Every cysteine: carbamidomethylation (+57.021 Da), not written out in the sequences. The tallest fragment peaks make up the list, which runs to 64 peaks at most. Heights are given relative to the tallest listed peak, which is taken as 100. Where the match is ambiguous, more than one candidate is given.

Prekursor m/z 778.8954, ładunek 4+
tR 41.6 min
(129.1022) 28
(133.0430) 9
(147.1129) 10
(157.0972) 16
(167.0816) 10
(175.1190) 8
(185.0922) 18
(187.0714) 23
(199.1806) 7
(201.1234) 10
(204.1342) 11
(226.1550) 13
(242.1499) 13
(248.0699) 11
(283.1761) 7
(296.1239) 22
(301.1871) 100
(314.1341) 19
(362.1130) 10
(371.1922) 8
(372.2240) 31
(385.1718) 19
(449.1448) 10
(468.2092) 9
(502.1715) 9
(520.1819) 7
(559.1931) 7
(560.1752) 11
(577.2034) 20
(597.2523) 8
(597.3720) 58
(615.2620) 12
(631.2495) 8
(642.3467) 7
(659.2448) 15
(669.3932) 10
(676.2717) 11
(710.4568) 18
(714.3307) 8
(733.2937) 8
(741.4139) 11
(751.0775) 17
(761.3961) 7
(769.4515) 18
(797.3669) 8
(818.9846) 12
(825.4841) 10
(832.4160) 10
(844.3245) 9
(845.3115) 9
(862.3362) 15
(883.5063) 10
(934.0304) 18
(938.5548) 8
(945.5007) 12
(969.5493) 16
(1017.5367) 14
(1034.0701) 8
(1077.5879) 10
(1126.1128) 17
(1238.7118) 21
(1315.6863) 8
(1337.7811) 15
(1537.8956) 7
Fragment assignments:
y(1) +K 147.1129
y(2) +G 204.1342
y(3) +P 301.1871
y(4) +A 372.2240
y(6) +PK 597.3720
y(7) +I 710.4568
y(8) +D 825.4841
y(12) 1238.7118
y(13) +V 1337.7811
y(13)²⁺ 669.3932
y(15) +TV 1537.8956
y(15)²⁺ 769.4515
y(16)²⁺ +V 818.9846
y(17)²⁺ +E 883.5063
y(18)²⁺ +T 934.0304
y(19)²⁺ +A 969.5493
y(20)²⁺ +E 1034.0701
y(21)²⁺ +S 1077.5879
y(22)²⁺ +P 1126.1128
y(22)³⁺ 751.0775
b(2) +CS 248.0699
b(3) +N 362.1130
b(4) +S 449.1448
b(5) +A 520.1819
b(6) +G 577.2034
b(7) +V 676.2717
b(8) +G 733.2937
b(9) +E 862.3362
y(1)-H2O 129.1022
y(3)-H2O 283.1761
y(5)-NH3²⁺ 242.1499
b(5)-H2O 502.1715
b(6)-H2O 559.1931
b(6)-NH3 560.1752
b(7)-NH3 659.2448
b(9)-H2O 844.3245
b(9)-NH3 845.3115
a(1) 133.0430
internal GV 157.0972
internal PS-H2O 167.0816
internal PS 185.0922
internal GE 187.0714
internal VT 201.1234
internal PK 226.1550
internal EPS-H2O 296.1239
internal EPS 314.1341
internal VVGD 371.1922
internal PSEA 385.1718
internal PSEATE 615.2620
Suggested sequence: CSNSAGVGEPSEATEVTVVGDKLDIPKAPGK (high, 99%)
Modified residues: only the fixed ones
Molecular formula: C131H218N36O49S
Calculated mass: 3111.5394 Da
Matched intensity: 86%
Protein match: Myomesin-1 (MYOM1, P52179)
Position in protein: 714-744
Organism: Homo sapiens
Neutral mass: 3111.552 Da
Order not shown by the fragments: C1-S2, T17-V18, G20-L23, P26-K27

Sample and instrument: Source organism: Homo sapiens. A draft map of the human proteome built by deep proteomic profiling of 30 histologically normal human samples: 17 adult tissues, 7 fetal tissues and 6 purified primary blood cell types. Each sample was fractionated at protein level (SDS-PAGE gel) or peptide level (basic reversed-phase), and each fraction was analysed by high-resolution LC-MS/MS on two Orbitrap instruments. Experimental condition: clinical group: histologically normal; time: fetal; material: heart; extract: basic reversed-phase peptide fractionation; method: basic reversed-phase fractionation, LTQ Orbitrap Elite; fraction: 21. Digestion: trypsin. Frag. method: HCD.